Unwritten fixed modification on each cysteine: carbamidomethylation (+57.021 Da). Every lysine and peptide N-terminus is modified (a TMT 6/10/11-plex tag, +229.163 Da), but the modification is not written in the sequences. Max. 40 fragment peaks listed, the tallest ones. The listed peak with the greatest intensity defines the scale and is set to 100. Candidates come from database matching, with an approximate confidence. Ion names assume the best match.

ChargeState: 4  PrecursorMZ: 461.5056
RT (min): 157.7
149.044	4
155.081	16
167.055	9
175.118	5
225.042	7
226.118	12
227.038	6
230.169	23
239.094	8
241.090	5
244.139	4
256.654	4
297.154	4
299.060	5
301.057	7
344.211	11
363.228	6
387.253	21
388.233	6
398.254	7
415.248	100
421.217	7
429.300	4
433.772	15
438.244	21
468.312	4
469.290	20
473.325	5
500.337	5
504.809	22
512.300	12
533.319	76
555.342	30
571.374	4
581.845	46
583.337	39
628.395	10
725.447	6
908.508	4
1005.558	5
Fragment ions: y1 +R = 175.118 | b2 +GG = 344.211 | b3 +A = 415.248 | b4 +P = 512.300 | b5 +A = 583.337 | y2-H3PO4 = 244.139 | y4-H3PO4 = 438.244 | y5-H3PO4^2 = 398.254 | y6-H3PO4^2 = 433.772 | y7-H3PO4^2 = 469.290 | y8-H3PO4^2 = 504.809 | y9-H3PO4^2 = 533.319 | y10-H3PO4^2 = 581.845 | a3 = 387.253 | a5 = 555.342 | internal-PG = 155.081 | internal-GAP = 226.118 | internal-GAPA = 297.154 | internal-AK = 429.300 | internal-AAK = 500.337 | internal-AAAK = 571.374 | internal-PGAAAK = 725.447 | cleaved tag = 230.169
Candidate peptides:
1) GGAPAPGAAAKPPS(ph)R, very strong, 99%
Monoisotopic mass: 1841.9919 Da
Intensity explained: 83%
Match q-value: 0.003
Source protein: Uncharacterized protein (CHLRE_07g350350v5, A8IU61)
Measured neutral mass: 1841.993 Da

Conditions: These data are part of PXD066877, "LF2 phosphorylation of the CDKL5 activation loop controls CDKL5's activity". Origin (species): Chlamydomonas reinhardtii. Sample conditions: method: TMT 6-plex, Q Exactive Plus. Peptides were produced with trypsin as the protease. The fragmentation method was HCD.